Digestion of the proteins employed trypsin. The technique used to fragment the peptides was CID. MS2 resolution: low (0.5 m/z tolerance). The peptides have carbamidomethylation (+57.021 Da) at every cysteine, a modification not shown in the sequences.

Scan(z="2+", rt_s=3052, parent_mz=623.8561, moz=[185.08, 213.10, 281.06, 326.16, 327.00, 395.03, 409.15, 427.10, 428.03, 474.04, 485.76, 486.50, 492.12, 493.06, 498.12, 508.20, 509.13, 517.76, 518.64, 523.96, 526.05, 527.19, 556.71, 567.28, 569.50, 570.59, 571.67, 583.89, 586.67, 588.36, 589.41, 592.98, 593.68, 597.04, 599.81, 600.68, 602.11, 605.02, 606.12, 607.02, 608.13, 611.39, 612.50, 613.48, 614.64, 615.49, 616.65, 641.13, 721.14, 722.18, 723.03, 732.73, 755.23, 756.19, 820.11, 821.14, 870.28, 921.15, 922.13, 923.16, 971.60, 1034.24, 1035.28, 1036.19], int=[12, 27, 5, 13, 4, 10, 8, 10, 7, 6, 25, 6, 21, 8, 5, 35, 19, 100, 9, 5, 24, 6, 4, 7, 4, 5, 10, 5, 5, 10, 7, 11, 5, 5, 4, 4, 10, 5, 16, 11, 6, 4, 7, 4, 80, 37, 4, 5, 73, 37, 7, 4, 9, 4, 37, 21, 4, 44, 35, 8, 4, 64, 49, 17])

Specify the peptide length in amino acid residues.
It has 11 residues.

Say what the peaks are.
[(395.03, "y3"), (492.12, "y4"), (606.12, "y5"), (721.14, "y6"), (820.11, "y7"), (921.15, "y8"), (1034.24, "y9"), (517.76, "y9^2"), (567.28, "y10^2"), (213.10, "b2"), (326.16, "b3"), (427.10, "b4"), (526.05, "b5"), (641.13, "b6"), (755.23, "b7"), (474.04, "y4-H2O"), (409.15, "b4-H2O"), (508.20, "b5-H2O"), (185.08, "a2"), (614.64, "precursor-H2O^2"), (493.06, "y4 iso1"), (527.19, "b5 iso1"), (722.18, "y6 iso1"), (756.19, "b7 iso1"), (821.14, "y7 iso1"), (1035.28, "y9 iso1")]

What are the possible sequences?
IVLTVDNPTFK
Probability: 99%

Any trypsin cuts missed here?
Zero.

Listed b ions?
b2, b3, b4, b5, b6 and b7.